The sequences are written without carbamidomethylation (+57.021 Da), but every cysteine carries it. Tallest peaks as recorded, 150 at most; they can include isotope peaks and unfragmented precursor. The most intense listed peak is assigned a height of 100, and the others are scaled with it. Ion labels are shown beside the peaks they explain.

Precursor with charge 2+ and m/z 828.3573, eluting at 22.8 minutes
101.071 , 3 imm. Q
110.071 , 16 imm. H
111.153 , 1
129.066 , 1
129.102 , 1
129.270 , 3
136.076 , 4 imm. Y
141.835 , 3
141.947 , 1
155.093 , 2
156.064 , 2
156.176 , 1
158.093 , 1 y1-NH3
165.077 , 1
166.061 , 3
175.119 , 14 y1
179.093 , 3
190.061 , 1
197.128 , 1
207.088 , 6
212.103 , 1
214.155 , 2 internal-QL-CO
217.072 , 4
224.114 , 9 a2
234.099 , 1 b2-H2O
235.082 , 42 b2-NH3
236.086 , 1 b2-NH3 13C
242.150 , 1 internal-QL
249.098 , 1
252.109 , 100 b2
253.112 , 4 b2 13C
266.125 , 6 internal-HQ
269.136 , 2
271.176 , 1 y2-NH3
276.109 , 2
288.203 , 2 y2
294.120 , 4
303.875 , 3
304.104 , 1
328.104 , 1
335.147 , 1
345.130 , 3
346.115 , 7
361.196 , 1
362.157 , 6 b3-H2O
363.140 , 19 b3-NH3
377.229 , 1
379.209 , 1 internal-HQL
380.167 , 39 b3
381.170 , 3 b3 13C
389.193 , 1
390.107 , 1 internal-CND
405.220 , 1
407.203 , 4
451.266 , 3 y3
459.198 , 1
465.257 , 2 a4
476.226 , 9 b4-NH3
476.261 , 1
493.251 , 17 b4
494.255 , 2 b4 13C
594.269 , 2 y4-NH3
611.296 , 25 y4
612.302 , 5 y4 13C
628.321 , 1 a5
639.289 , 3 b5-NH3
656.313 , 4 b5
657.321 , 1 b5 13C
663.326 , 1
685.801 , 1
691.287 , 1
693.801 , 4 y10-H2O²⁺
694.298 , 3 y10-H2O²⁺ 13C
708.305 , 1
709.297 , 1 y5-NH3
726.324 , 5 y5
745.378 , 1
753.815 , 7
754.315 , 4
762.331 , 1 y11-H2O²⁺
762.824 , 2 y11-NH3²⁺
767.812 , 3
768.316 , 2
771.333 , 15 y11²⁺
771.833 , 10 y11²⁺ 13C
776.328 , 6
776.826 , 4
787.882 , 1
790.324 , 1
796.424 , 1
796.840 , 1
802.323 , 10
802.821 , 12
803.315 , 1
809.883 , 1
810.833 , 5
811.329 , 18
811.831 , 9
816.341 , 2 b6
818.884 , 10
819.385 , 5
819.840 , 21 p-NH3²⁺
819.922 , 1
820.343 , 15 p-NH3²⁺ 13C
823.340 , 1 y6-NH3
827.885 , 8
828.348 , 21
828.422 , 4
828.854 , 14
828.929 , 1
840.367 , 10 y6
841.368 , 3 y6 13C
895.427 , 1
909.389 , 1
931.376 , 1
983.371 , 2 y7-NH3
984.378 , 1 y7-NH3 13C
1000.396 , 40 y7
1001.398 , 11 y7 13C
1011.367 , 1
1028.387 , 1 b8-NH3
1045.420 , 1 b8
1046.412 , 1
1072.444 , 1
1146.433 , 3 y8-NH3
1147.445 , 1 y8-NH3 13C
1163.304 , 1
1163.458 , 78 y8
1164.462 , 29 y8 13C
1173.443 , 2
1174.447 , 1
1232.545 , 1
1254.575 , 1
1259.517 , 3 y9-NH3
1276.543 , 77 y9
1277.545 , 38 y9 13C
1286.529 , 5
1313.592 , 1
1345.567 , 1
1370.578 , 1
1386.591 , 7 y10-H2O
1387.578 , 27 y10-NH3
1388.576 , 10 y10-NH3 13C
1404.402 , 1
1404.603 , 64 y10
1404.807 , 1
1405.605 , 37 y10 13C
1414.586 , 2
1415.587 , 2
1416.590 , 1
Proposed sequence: NHQLYCNDCYLR (confidence 0.99)
PTMs: only the fixed ones | Elemental formula: C69H102N22O22S2 | Matched intensity: 78% | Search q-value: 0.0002 | From protein: LIM domain only protein 7 (LMO7, Q8WWI1) | Order taken from the database: none

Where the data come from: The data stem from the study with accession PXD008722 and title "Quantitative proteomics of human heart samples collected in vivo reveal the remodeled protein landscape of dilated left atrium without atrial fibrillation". Organism: Homo sapiens. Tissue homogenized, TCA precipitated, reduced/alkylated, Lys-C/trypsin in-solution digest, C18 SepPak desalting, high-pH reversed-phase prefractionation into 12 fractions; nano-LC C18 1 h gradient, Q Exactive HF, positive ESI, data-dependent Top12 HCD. Recorded for this sample: material: right atrium biopsy; clinical group: mitral valve regurgitation; fraction: 7. Proteins were subjected to digestion with trypsin. Fragmentation was done with HCD.